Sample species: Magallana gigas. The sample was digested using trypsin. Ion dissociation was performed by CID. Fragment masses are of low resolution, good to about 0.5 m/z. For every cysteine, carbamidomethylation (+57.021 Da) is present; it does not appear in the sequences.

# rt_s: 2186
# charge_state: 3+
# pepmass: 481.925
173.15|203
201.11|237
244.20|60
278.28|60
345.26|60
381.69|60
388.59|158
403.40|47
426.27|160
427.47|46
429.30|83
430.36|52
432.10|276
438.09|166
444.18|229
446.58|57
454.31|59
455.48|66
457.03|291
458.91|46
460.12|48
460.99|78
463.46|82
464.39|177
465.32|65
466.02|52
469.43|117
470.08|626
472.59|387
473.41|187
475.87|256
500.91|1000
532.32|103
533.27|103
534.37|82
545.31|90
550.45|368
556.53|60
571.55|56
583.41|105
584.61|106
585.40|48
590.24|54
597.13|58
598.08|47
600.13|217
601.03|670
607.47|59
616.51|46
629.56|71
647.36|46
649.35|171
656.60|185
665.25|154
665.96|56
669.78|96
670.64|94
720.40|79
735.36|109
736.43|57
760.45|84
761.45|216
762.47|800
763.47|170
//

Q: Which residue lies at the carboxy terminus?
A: Lysine, written K.

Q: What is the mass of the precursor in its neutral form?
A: 1442.753 Da, found by subtracting 1.00728 from the m/z and multiplying the difference by 3.

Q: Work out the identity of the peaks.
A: 278.28 y2, 345.26 b4, 426.27 b5-H2O, 427.47 b5-H2O 13C, 444.18 b5, 472.59 y9²⁺, 500.91 y10²⁺, 545.31 y5, 550.45 y11²⁺, 601.03 y12²⁺, 649.35 b14²⁺, 665.25 y13²⁺

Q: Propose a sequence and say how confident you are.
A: GGETVGNVGKPAVMK
Confidence: very strong
Could also be: none

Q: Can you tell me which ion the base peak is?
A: m/z: 500.91 | Ion: y10²⁺ | Description: the last 10 residues (GNVGKPAVMK), charge 2+